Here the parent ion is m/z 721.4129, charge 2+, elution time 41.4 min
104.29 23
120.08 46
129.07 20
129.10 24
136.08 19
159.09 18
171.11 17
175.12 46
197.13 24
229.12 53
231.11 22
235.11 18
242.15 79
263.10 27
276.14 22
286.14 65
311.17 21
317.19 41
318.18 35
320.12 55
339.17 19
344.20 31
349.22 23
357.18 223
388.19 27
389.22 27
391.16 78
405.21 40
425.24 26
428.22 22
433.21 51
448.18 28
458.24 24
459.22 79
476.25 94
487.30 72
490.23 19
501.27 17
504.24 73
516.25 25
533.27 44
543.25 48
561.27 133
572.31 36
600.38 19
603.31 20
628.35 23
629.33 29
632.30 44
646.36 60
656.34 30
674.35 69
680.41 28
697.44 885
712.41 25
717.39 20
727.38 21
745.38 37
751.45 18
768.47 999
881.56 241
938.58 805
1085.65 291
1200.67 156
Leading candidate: AGLDFGIAPIGLAAR
Probability correct: 0.99
Next best: none
Mods: none | Calculated monoisotopic mass: 1440.8089 Da | Cleavages seen: 11 of 14 | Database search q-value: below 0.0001 | Source protein: Aminomethyltransferase (gcvT, F0RH85) | Protein positions: 214-228 | Precursor neutral mass: 1440.811 Da | Order not shown by the fragments: A1-G2, G11-L12
Marked peaks:
768.47	y_8
697.44	y_7
938.58	y_10
1085.65	y_11
881.56	y_9
357.18	b_4
1200.67	y_12
561.27	b_6
476.25	a_5
242.15	b_3
504.24	b_5
487.30	y_5
674.35	b_7
286.14	internal GLD
646.36	a_7
320.12	internal DFG
229.12	internal LD
433.21	internal GLDF
543.25	b_6-H2O
175.12	y_1
120.08	immonium F
533.27	a_6
317.19	y_3
318.18	internal FGI
656.34	b_7-H2O
680.41	y_7-NH3
389.22	internal FGIA
263.10	internal DF
712.41	parent-H2O^2
349.22	y_7^2
727.38	b_8-H2O
129.07	b_2
339.17	b_4-H2O
600.38	y_6
751.45	y_8-NH3
235.11	internal DF-CO
171.11	internal GL

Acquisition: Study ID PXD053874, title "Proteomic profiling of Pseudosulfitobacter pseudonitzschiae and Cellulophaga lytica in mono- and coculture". Organisms in this study: Cellulophaga lytica and Pseudosulfitobacter pseudonitzschiae. Recorded for this sample: material: cells from agar colonies; medium: RMAR agar (1.2% agar). Peptides were generated by digestion with trypsin. Fragmentation was carried out by HCD, with Orbitrap Exploris 480 as the instrument.